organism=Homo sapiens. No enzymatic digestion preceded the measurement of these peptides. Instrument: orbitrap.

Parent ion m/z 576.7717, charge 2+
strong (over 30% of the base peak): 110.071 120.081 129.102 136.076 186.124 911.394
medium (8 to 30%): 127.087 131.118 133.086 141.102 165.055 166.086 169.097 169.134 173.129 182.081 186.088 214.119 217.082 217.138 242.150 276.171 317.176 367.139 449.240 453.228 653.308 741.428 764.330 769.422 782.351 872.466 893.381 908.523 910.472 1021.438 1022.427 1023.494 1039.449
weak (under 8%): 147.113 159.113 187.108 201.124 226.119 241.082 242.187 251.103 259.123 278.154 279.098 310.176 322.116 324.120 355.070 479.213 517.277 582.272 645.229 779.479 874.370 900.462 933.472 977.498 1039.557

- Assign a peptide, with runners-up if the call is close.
  IQEEAERMF
How sure: 0.99

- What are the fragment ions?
  911.394 y7, 120.081 imm. F, 782.351 y6, 653.308 y5, 1022.427 y8-NH3, 1021.438 y8-H2O, 1039.449 y8, 453.228 y3, 166.086 y1, 893.381 y7-H2O, 242.150 b2, 582.272 y4

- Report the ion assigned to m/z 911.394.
  Ion: y7. m/z: 911.394. Corresponds to the last 7 residues (EEAERMF), charge 1+.

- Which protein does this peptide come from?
  Inner centromere protein (INCENP, Q9NQS7), residues 37 to 45.

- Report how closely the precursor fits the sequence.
  Theory gives m/z 576.7713; the error is then +0.6 ppm.

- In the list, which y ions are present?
  y1, y3, y4, y5, y6, y7 and y8.